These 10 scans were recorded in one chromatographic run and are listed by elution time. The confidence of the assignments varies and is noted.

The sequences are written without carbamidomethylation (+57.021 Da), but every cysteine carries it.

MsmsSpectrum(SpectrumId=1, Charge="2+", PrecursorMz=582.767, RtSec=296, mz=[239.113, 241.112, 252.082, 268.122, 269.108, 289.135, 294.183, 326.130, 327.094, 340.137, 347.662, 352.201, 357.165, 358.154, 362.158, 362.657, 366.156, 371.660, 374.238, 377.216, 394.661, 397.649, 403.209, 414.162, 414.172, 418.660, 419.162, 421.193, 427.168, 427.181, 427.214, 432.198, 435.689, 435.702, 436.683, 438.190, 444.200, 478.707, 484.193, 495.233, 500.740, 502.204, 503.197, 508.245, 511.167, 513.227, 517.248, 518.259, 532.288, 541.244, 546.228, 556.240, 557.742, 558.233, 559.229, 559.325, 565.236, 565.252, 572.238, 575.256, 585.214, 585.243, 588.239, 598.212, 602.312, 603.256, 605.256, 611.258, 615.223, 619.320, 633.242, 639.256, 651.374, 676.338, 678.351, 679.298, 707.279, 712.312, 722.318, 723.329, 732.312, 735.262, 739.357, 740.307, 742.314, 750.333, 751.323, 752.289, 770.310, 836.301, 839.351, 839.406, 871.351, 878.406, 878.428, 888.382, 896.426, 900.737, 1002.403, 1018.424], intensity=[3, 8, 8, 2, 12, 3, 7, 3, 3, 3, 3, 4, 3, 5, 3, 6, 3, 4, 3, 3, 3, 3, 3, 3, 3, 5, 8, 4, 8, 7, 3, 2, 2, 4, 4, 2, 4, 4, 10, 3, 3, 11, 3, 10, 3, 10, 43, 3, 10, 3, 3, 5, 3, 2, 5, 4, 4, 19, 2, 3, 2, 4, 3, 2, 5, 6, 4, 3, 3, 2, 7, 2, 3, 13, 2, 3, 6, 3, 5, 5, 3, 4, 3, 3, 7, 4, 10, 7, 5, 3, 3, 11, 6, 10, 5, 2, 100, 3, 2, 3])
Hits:
1) MHGYGSHTFK - confident, 99%
Calculated mass: 1163.5182 Da; Observed mass: 1163.519 Da; Peptide ends: one end was not made by the enzyme
Interpreted peaks: 896.426 [y8], 517.248 [y9 2+], 676.338 [y6], 269.108 [b2], 839.406 [y7], 532.288 [y4], 508.245 [y9-H2O 2+], 878.406 [y8-H2O], 241.112 [a2], 427.168 [b8-H2O 2+], 752.289 [b7-H2O], 742.314 [a7], 294.183 [y2], 633.242 [b6], 871.351 [b8], 358.154 [internal-HGY], 770.310 [b7], 605.256 [a6], 1018.424 [b9], 326.130 [b3], 377.216 [y3-H2O], 239.113 [internal-HT], 619.320 [y5]

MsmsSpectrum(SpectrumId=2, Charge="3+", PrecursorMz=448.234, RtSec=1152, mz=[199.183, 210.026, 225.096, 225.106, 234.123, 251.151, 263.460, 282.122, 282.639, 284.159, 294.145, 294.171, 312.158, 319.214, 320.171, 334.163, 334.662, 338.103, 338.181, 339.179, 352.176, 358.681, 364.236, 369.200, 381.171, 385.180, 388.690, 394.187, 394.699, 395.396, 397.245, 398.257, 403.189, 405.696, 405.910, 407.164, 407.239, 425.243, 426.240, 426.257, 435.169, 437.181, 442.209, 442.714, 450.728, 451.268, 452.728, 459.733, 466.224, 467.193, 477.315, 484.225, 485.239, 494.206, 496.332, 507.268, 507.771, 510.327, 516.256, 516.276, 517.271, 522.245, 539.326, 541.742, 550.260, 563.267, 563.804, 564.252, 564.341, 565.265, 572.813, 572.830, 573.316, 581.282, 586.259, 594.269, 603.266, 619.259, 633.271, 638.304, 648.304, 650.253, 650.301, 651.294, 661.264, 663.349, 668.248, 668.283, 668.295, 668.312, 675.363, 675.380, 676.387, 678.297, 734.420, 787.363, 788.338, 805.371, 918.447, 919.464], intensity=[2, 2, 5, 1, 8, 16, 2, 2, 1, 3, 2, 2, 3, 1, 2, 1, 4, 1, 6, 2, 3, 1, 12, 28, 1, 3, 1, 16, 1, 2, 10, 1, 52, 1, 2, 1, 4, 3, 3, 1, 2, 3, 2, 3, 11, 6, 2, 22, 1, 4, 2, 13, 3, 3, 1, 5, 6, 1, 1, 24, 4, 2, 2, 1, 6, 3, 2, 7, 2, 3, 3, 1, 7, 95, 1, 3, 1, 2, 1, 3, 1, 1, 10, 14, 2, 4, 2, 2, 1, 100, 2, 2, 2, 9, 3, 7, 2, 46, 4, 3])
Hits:
1) [-18.0106]-ESLIIHSPDGHR - leaning, 70%
2) another sequence or form - doubtful, 30%
Observed mass: 1341.680 Da
Interpreted peaks: 668.312 [y6], 581.282 [y5], 403.189 [y7 2+], 805.371 [y7], 369.200 [y3], 516.276 [y9 2+], 459.733 [y8 2+], 394.187 [y7-H2O 2+], 251.151 [internal-IH], 651.294 [y6-NH3], 484.225 [y4], 364.236 [internal-IIH], 450.728 [y8-H2O 2+], 650.301 [y6-H2O], 397.245 [a4], 564.252 [y5-NH3], 787.363 [y7-H2O], 338.181 [internal-IHS], 507.771 [y9-H2O 2+ isotope], 451.268 [internal-IIHS], 507.268 [y9-H2O 2+], 225.096 [internal-HS], 334.662 [y6 2+], 918.447 [y8], 467.193 [y4-NH3], 563.267 [y5-H2O], 312.158 [b3], 284.159 [a3], 572.813 [y10 2+], 425.243 [b4], 437.181 [internal-HSPD], 352.176 [y3-NH3], 294.145 [b3-H2O], 788.338 [y7-NH3], 320.171 [internal-IHS-H2O], 675.380 [b6], 563.804 [y10-H2O 2+], 466.224 [y4-H2O], 516.256 [b10 2+]

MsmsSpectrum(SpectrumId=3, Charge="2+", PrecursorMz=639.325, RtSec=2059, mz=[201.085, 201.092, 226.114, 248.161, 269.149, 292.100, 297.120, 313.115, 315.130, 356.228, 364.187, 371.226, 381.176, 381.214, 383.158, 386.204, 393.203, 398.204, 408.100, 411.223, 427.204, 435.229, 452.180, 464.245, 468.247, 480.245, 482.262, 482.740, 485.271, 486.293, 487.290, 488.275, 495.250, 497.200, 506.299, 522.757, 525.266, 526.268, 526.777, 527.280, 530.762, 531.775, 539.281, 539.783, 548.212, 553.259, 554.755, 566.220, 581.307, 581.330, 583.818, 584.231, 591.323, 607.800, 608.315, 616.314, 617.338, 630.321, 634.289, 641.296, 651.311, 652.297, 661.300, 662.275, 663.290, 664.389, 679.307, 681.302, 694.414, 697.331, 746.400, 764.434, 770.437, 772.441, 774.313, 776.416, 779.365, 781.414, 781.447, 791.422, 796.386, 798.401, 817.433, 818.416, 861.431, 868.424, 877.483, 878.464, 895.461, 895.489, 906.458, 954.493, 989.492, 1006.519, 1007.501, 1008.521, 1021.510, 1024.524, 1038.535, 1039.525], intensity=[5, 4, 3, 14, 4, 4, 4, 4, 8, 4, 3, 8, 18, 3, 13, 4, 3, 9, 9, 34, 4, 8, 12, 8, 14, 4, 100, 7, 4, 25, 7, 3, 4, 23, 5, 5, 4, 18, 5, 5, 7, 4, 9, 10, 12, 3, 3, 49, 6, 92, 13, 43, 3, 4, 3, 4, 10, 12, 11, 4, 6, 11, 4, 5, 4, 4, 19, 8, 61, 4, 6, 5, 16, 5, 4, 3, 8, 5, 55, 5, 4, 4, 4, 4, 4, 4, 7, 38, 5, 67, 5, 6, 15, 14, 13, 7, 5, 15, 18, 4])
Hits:
1) EAAE[-18.0106]NSLVAYTK - tentative, 60%
2) E[-18.0106]AAENSLVAYTK - doubtful, 25%
3) another sequence or form - doubtful, 15%
These differ only in where the modification sits.
Observed mass: 1276.635 Da
Interpreted peaks, taking the likeliest candidate: 482.262 [y4], 581.330 [y5], 895.489 [y8], 694.414 [y6], 781.447 [y7], 566.220 [b6-H2O], 584.231 [b6], 878.464 [y8-NH3], 411.223 [y3], 497.200 [b5], 679.307 [b7-H2O], 989.492 [y9-NH3], 248.161 [y2], 1006.519 [y9], 383.158 [b4], 630.321 [prec-H2O 2+], 539.783 [y10 2+ isotope], 539.281 [y10 2+], 779.365 [b8-NH3], 371.226 [internal-SLVA], 877.483 [y8-H2O], 201.085 [b2], 796.386 [b8], 313.115 [internal-E[-18.0106]NS], 297.120 [internal-AE[-18.0106]N], 495.250 [y9-NH3 2+]

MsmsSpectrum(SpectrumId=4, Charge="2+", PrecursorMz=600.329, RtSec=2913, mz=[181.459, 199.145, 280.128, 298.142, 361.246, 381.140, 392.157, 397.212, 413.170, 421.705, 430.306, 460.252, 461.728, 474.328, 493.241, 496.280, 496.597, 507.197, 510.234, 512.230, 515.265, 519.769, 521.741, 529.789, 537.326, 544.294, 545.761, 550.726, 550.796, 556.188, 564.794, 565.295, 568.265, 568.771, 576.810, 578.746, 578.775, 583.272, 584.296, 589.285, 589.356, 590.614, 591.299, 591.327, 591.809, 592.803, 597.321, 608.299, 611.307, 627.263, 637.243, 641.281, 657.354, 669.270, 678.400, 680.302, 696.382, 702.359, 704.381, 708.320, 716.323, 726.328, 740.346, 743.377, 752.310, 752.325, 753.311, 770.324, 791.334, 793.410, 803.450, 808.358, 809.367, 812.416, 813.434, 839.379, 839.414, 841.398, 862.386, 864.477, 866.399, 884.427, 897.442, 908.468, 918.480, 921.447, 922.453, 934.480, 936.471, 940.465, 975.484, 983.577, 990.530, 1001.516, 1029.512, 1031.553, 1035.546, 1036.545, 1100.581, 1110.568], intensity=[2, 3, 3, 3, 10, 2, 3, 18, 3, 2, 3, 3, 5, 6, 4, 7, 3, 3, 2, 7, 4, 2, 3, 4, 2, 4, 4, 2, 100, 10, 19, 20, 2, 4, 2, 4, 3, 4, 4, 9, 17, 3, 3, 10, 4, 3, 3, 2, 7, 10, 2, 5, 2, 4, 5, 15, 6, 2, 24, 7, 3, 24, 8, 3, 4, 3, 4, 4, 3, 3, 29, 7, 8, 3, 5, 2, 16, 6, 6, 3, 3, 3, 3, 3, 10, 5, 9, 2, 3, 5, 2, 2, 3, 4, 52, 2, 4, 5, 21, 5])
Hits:
1) VVT[-18.0106]DVDDITLK - fairly confident, 90%
Calculated mass: 1198.6445 Da; Observed mass: 1198.643 Da
Interpreted peaks: 550.796 [y10 2+], 803.450 [y7], 704.381 [y6], 726.328 [b7], 1100.581 [y10], 397.212 [b4], 589.356 [y5], 839.414 [b8], 361.246 [y3], 918.480 [y8], 591.327 [prec-H2O 2+], 922.453 [b9-H2O], 611.307 [b6], 496.280 [b5], 708.320 [b7-H2O], 474.328 [y4], 940.465 [b9], 1036.545 [b10-H2O isotope], 1001.516 [y9], 591.809 [prec-NH3 2+], 1035.546 [b10-H2O], 280.128 [internal-VT[-18.0106]D-H2O], 298.142 [internal-VT[-18.0106]D], 413.170 [internal-T[-18.0106]DVD], 199.145 [b2]

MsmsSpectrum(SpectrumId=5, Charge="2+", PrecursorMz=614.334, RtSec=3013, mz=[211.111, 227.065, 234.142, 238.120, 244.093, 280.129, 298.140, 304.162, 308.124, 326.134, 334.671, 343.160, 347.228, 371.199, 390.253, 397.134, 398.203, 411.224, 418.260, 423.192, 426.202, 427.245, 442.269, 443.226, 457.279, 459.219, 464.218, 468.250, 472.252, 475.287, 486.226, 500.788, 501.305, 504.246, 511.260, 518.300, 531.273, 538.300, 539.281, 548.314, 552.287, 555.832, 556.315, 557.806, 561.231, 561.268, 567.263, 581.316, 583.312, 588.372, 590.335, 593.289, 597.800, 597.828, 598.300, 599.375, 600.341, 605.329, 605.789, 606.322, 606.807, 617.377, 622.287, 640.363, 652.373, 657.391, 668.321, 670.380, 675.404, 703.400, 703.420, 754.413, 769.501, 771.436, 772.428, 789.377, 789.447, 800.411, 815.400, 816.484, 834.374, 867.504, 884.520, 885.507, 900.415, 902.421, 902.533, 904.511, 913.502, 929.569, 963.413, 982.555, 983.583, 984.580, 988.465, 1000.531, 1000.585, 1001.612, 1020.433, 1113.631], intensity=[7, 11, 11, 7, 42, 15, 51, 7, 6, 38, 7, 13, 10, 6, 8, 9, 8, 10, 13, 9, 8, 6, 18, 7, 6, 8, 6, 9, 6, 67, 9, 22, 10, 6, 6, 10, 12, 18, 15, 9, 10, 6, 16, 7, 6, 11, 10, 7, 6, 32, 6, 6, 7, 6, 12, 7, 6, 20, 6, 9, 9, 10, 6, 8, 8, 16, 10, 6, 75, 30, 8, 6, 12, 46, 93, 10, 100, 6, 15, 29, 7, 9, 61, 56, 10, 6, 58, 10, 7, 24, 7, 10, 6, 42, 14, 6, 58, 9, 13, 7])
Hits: unidentified
Observed mass: 1226.653 Da

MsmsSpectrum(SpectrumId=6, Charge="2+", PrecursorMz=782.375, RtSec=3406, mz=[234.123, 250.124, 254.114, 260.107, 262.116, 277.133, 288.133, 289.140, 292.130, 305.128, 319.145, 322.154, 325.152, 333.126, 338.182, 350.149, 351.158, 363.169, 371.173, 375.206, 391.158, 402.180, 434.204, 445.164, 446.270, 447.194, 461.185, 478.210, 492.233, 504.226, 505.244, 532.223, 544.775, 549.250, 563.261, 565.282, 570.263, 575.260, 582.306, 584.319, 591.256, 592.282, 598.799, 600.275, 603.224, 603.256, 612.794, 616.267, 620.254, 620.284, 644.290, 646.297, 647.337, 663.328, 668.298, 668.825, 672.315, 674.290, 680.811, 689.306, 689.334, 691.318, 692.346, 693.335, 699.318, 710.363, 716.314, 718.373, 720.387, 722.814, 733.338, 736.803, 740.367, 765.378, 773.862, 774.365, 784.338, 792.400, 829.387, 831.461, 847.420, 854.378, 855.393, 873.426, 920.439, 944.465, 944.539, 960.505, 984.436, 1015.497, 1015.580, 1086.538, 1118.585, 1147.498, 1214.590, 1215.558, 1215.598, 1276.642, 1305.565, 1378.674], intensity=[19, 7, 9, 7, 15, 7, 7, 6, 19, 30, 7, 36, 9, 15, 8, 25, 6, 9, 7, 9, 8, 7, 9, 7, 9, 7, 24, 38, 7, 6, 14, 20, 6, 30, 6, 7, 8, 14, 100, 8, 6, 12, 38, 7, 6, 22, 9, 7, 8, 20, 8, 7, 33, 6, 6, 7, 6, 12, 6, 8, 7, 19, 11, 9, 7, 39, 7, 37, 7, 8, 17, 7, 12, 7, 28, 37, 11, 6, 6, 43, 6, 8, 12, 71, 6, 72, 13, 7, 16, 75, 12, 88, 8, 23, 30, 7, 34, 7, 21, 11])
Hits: not identified
Observed mass: 1562.735 Da

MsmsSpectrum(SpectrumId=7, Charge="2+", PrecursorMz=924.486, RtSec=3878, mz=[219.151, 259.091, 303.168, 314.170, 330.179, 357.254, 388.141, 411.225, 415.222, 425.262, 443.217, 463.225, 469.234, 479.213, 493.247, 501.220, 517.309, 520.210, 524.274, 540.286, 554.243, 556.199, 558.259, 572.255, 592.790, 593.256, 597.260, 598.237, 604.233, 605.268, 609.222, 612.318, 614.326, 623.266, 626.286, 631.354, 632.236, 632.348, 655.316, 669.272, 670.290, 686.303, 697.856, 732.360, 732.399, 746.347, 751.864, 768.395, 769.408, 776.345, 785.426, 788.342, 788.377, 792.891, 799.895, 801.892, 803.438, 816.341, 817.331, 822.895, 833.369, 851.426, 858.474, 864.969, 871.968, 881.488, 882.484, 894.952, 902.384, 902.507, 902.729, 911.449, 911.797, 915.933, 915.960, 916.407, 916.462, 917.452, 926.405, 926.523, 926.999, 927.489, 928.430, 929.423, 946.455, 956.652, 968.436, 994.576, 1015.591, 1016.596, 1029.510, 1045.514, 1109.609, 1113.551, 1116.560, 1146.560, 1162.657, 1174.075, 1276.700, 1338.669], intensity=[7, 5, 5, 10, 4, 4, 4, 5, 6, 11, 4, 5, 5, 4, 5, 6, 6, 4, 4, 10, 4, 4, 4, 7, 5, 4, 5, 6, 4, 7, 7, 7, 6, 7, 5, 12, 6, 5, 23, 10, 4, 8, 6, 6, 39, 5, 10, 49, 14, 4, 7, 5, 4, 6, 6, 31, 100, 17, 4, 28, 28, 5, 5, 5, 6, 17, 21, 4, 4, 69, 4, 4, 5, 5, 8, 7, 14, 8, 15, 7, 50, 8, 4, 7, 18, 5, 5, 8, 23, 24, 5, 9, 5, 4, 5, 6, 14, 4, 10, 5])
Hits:
1) ALEEENFLVATNQTVR[+14.0157] - fairly confident, 85%
2) another sequence or form - doubtful, 15%
Calculated mass: 1846.9425 Da; Observed mass: 1846.957 Da
Interpreted peaks: 803.438 [y7], 902.507 [y8], 732.399 [y6], 833.369 [b7], 1016.596 [y9 isotope], 1015.591 [y9], 946.455 [b8], 816.341 [b7-NH3], 1162.657 [y10], 916.462 [prec-NH3 2+ isotope], 631.354 [y5], 669.272 [b6-NH3], 314.170 [b3], 1276.700 [y11], 1045.514 [b9], 915.960 [prec-NH3 2+], 686.303 [b6], 572.255 [b5], 785.426 [y7-H2O], 929.423 [b8-NH3], 517.309 [y4], 415.222 [a4], 501.220 [internal-LEEE], 614.326 [y5-NH3], 1116.560 [b10], 928.430 [b8-H2O], 443.217 [b4], 554.243 [b5-H2O]

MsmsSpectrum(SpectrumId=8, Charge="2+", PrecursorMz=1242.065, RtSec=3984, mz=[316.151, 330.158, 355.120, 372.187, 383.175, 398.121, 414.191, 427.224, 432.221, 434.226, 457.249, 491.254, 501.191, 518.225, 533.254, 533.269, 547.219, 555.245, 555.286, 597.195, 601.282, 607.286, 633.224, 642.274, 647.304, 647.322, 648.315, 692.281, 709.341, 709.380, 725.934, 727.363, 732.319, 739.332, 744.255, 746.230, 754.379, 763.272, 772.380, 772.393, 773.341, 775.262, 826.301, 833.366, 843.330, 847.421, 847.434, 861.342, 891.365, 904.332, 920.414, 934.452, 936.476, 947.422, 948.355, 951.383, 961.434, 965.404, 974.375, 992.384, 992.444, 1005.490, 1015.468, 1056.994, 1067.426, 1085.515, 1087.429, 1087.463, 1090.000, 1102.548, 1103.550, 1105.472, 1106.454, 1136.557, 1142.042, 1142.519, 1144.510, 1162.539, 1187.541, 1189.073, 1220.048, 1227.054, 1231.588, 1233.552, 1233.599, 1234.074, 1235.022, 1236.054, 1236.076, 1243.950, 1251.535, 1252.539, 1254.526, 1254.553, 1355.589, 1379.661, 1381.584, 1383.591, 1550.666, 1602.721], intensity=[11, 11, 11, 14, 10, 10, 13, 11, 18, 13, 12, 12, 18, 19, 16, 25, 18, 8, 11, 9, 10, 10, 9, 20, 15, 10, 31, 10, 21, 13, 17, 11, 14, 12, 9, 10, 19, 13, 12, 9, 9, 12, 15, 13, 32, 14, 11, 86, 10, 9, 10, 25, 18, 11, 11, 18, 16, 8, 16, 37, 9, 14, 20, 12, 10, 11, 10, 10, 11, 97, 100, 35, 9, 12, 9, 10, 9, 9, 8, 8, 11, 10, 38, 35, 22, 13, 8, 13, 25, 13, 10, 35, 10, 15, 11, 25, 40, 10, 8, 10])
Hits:
1) AENGECTVMLFEPASTVNTGGE[+14.0157]R - leaning, 80%
2) AENGECTVMLFEPASTVNTGGER[+14.0157] - doubtful, 5%
3) another sequence or form - doubtful, 15%
These differ only in where the modification sits.
Observed mass: 2482.115 Da
Interpreted peaks, taking the likeliest candidate: 1103.550 [y11 isotope], 1102.548 [y11], 861.342 [b8], 1381.584 [b12], 1231.588 [y12], 992.384 [b9], 1105.472 [b10], 1252.539 [b11], 1233.552 [prec-NH3 2+], 843.330 [b8-H2O], 934.452 [y9], 533.269 [y5], 501.191 [b5], 432.221 [y4], 974.375 [b9-H2O], 647.304 [y6], 372.187 [internal-VNTG], 847.421 [y8], 1005.490 [y10], 1085.515 [y11-NH3], 355.120 [b4-NH3], 607.286 [y12-H2O 2+], 1087.463 [b10-H2O], 1142.042 [y21 2+], 744.255 [b7-H2O]

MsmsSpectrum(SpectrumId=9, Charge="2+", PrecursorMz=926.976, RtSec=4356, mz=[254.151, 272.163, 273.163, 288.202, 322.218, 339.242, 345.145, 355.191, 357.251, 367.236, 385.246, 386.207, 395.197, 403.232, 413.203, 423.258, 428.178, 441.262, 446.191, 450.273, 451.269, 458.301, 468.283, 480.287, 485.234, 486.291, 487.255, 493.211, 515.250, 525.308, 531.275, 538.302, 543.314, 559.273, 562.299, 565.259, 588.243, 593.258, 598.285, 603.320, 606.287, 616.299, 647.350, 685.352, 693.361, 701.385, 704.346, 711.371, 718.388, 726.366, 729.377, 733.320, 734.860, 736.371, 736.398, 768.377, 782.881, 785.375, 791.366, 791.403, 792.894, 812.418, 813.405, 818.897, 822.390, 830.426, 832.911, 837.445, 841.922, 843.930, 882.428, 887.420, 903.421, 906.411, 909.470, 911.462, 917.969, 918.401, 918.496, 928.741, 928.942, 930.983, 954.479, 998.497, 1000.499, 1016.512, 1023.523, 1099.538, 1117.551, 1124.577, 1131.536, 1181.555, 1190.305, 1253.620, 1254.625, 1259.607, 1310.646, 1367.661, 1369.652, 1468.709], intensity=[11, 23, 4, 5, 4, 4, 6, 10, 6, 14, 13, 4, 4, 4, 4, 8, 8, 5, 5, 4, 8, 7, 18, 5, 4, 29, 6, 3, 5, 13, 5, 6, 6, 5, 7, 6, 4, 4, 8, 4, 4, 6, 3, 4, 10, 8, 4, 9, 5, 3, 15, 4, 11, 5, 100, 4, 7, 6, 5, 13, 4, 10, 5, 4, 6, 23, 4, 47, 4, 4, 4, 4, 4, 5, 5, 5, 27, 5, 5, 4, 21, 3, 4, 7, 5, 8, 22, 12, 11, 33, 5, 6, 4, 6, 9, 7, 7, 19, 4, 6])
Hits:
1) GLTLTGGETWTPTSYIR - leaning, 75%
2) another sequence or form - doubtful, 25%
Observed mass: 1851.937 Da
Interpreted peaks: 736.398 [y6], 837.445 [y7], 1124.577 [y9], 486.291 [b5], 917.969 [prec-H2O 2+], 272.163 [b3], 830.426 [b9], 1023.523 [y8], 1367.661 [y12], 468.283 [b5-H2O], 729.377 [b8], 367.236 [b4-H2O], 791.403 [y14 2+], 525.308 [b6-H2O], 385.246 [b4], 1099.538 [b11-H2O], 1117.551 [b11], 734.860 [y13 2+], 254.151 [b3-H2O], 812.418 [b9-H2O], 711.371 [b8-H2O], 1254.625 [y10 isotope], 1016.512 [b10], 451.269 [y3], 701.385 [a8], 782.881 [y14-NH3 2+], 1310.646 [y11], 458.301 [a5], 998.497 [b10-H2O], 538.302 [y4], 1253.620 [y10], 1468.709 [y13], 357.251 [a4], 543.314 [b6], 718.388 [y6-H2O], 288.202 [y2], 841.922 [y15 2+], 832.911 [y15-H2O 2+]

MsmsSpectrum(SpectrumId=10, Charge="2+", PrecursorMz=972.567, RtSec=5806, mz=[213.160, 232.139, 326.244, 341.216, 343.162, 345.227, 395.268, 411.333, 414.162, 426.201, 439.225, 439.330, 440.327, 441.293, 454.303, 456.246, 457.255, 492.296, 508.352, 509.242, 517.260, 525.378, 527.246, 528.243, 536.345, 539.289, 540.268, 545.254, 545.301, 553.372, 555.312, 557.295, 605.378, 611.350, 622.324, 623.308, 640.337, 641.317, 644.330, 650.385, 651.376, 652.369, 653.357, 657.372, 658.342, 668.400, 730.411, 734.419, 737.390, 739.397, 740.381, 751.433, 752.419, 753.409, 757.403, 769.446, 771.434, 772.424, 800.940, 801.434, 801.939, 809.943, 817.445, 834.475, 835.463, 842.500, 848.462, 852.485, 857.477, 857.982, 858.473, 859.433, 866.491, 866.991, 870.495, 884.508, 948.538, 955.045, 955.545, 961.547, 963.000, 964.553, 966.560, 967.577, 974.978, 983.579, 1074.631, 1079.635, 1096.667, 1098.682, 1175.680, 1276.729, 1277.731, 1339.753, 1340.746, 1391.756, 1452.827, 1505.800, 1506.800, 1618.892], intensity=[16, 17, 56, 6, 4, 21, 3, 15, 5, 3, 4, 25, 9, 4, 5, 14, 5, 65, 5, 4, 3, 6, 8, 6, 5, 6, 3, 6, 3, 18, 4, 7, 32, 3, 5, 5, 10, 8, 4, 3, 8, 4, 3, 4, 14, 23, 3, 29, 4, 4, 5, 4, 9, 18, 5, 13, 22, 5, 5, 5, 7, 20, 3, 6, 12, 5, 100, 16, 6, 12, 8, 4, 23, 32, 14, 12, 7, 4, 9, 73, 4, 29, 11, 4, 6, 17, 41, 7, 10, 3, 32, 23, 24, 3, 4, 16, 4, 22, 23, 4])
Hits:
1) LVLLNDVTLINEIFIGR as its M+2 isotope - fairly confident, 90%
Calculated mass: 1941.1299 Da; Observed mass: 1943.119 Da (M+2 peak)
Interpreted peaks: 848.462 [y7], 961.547 [y8], 492.296 [y4], 326.244 [b3], 1074.631 [y9], 605.378 [y5], 1175.680 [y10], 734.419 [y6], 439.330 [b4], 668.400 [b6], 345.227 [y3], 553.372 [b5], 232.139 [y2], 213.160 [b2], 411.333 [a4], 456.246 [internal-LLND], 752.419 [y13 2+], 651.376 [b6-NH3], 341.216 [internal-LLN], 525.378 [a5], 536.345 [b5-NH3], 343.162 [internal-LND], 650.385 [b6-H2O]

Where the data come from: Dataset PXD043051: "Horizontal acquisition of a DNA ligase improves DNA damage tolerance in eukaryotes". The analysed material came from Adineta vaga. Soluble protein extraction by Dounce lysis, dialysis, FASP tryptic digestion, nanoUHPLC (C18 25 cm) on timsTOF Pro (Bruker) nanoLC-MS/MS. Sample details: material: whole animal soluble protein extract. The digest was prepared with trypsin. Instrument = timsTOF Pro.